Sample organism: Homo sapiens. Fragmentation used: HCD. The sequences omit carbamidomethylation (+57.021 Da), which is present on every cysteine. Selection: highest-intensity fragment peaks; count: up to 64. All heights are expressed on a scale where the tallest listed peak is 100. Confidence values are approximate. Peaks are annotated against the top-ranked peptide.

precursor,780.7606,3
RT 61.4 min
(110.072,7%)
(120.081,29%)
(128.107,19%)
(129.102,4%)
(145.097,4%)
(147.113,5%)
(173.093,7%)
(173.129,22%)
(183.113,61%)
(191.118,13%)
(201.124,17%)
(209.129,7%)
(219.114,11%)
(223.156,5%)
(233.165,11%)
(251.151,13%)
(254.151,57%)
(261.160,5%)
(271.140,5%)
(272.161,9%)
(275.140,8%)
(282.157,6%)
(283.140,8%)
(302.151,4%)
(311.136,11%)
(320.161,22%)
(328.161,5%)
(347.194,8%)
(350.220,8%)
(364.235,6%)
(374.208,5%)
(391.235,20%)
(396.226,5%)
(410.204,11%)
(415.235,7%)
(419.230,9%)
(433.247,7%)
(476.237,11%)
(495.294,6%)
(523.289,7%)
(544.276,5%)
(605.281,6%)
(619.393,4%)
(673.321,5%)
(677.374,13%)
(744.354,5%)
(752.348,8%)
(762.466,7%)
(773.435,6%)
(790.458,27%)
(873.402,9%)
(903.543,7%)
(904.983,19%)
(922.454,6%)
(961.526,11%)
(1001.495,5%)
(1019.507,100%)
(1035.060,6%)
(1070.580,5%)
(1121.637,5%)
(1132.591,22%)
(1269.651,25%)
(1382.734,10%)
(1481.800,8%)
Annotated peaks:
immonium H	110.07
immonium F	120.08
y(1)-H2O	129.10
TA-CO internal	145.10
y(1)	147.11
TA internal	173.09
a(2)	173.13
b(2)-H2O	183.11
AF-CO internal	191.12
b(2)	201.12
AF internal	219.11
IH-CO internal	223.16
FI-CO internal	233.17
IH internal	251.15
b(3)-H2O	254.15
FI internal	261.16
NGV internal	271.14
b(3)	272.16
TAF-H2O internal	302.15
TAF internal	320.16
GNGV internal	328.16
y(3)	347.19
VIH internal	350.22
IHL internal	364.24
a(4)	391.24
PGLF internal	415.24
b(4)	419.23
TAFI internal	433.25
y(4)	476.24
PGLFE internal	544.28
y(5)	605.28
PGLFEE internal	673.32
y(6)	752.35
y(17) 2+	904.98
y(8)	922.45
y(18) 2+	961.53
y(9)-H2O	1001.50
y(9)	1019.51
y(19) 2+	1035.06
y(20) 2+	1070.58
y(10)	1132.59
y(11)	1269.65
y(12)	1382.73
y(13)	1481.80
Peptide candidates:
* VTAFIGNGVVIHLPGLFEEAEK | confident, 99%
Mods: none
Precursor mass error: +3.2 ppm
Intensity explained: 78%
Species: Homo sapiens
Measured neutral mass: 2339.260 Da